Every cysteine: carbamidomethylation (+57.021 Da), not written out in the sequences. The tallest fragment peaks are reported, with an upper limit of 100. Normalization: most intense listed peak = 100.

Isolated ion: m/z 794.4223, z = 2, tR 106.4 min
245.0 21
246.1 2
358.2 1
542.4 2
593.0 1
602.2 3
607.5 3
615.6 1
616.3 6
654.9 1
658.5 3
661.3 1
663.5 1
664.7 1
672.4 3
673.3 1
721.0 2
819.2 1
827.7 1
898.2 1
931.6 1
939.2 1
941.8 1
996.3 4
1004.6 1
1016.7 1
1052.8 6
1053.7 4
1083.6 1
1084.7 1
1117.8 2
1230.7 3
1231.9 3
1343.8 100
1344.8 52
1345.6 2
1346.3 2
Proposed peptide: TLIANADIDRFIPE
Reliability: 90%
Modified residues: none; Error: -0.2 ppm; Explained intensity: 75%; Protein match: Elongation factor 3 (tef3, O94489); Neutral mass: 1586.830 Da; Specificity: one end was not made by the enzyme
Ions assigned: y(2) (245.0), b(10)(2+) (542.4), b(12)(2+) (672.4), b(10) (1083.6), b(11) (1230.7), b(12) (1343.8), b(12)+i (1344.8)

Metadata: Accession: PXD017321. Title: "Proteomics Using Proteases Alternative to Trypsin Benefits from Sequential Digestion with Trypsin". Taxon: Schizosaccharomyces pombe OY26. The study compares proteases alternative to trypsin (elastase, AspN, GluC, chymotrypsin, proteinase K), alone or in sequential digestion with trypsin, for protein identification and sequence coverage in fission yeast whole cell lysates. The runs deposited here are replicate digests of one lysate with AspN or GluC. Sample conditions: strain: oy26; material: whole cell lysate; extract: in-gel digest with GluC. Peptides were produced with Glu-C as the protease. Setup: LTQ Orbitrap Elite, CID. MS2 resolution: low (0.5 m/z tolerance).